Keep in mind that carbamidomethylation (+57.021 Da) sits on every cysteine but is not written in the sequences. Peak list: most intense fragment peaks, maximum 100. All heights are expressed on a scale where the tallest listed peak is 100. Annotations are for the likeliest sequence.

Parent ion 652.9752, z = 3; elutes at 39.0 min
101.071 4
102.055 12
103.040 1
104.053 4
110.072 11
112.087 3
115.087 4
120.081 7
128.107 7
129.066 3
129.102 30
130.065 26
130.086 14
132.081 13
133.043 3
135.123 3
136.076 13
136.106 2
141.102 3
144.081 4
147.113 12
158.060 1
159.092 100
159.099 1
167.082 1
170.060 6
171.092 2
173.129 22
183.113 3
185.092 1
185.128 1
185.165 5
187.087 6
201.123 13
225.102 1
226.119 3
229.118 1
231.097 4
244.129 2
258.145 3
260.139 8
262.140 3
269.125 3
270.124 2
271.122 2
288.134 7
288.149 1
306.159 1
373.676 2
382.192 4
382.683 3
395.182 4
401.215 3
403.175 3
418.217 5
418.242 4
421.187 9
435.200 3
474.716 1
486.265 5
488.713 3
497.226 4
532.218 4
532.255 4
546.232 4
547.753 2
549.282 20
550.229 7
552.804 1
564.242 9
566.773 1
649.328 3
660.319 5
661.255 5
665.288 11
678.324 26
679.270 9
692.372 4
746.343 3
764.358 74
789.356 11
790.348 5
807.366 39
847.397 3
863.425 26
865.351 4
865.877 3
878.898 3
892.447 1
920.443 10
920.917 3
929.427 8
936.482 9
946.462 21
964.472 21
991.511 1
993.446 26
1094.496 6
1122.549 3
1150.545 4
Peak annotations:
- y1, 147.113
- y2, 262.140
- y3, 418.242
- y4, 549.282
- y5, 678.324
- y6, 807.366
- y7, 993.446
- y7 2+, 497.226
- y8, 1094.496
- y8 2+, 547.753
- y13 2+, 878.898
- y14 2+, 929.427
- b2, 201.123
- b4, 486.265
- b5, 649.328
- b6, 764.358
- b6 2+, 382.683
- b7, 863.425
- b8, 964.472
- b9, 1150.545
- y1-H2O, 129.102
- y1-NH3, 130.086
- y2-H2O, 244.129
- y3-NH3, 401.215
- y4-NH3, 532.255
- y5-H2O, 660.319
- y6-H2O, 789.356
- y6-H2O 2+, 395.182
- y7-NH3 2+, 488.713
- y14-NH3 2+, 920.917
- b2-H2O, 183.113
- b6-H2O, 746.343
- b6-H2O 2+, 373.676
- b8-H2O, 946.462
- b9-H2O 2+, 566.773
- a2, 173.129
- a8, 936.482
- internal-TE, 231.097
- internal-TW-CO, 260.139
- internal-TW-H2O, 270.124
- internal-TW, 288.134
- internal-MR, 288.149
- internal-MRD, 403.175
- internal-RYD, 435.200
- internal-EMRD, 532.218
- internal-EEMR, 546.232
- internal-ERYD, 564.242
- E immonium, 102.055
- M immonium, 104.053
- R-NH3 immonium, 112.087
- Y immonium, 136.076
- W immonium, 159.092
Proposed peptides:
* VTERYDVTWEEMRDK | 99%
Modifications: none; Formula: C84H129N23O29S; Explained intensity: 74%; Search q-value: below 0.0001; From protein: ER membrane protein complex subunit 2 (Emc2, Q9CRD2); Position in protein: 4-18

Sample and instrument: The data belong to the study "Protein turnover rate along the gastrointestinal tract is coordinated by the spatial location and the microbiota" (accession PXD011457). Sampled organism(s): Mus musculus. Experimental condition: fraction: SAX fraction pH 3. Protease: trypsin. Dissociation method: HCD.